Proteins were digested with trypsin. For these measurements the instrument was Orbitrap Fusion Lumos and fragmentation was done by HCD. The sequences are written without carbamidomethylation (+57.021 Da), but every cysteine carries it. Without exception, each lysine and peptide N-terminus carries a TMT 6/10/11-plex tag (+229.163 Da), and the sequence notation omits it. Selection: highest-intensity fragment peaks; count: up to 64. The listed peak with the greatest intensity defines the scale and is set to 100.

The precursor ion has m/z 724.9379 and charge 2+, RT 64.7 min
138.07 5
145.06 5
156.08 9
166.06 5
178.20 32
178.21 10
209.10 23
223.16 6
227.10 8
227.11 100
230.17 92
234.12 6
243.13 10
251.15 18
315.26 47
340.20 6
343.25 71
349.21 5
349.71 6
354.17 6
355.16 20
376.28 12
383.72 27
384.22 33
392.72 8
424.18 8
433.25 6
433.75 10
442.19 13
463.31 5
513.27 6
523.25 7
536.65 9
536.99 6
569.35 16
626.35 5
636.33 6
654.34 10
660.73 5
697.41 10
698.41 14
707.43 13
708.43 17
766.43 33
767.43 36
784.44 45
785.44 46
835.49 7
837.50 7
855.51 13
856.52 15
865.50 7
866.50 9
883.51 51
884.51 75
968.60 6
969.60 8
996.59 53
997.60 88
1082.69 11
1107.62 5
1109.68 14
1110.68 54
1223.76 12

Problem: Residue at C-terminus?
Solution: A (alanine).

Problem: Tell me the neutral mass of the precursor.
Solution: 1447.861 Da, which is the difference m/z − 1.00728 multiplied by 2.

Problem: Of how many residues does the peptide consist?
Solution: 11 residues long.

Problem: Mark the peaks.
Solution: y2 +HA = 227.11; y3 +L = 340.20; b1 +I = 343.25; b3 +PE = 569.35; b4 +Q = 697.41; b5 +S = 784.44; b6 +V = 883.51; b7 +L = 996.59; b8 +L = 1109.68; y2-H2O = 209.10; b5-H2O = 766.43; b6-H2O = 865.50; a1 = 315.26; a6 = 855.51; a7 = 968.60; internal PEQ = 355.16; internal PEQS = 442.19; internal PEQSVL = 654.34; whole tag = 230.17

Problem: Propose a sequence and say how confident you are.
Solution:
* IPEQSVLLLHA | firm, 99%

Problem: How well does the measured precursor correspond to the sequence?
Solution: Error in ppm: +0.8 (calculated m/z 724.9374).

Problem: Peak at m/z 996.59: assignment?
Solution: m/z 996.59 is b7: the first 7 residues (IPEQSVL), charge 1+.

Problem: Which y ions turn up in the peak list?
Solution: y2 and y3.

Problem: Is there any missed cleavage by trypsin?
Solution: No missed sites.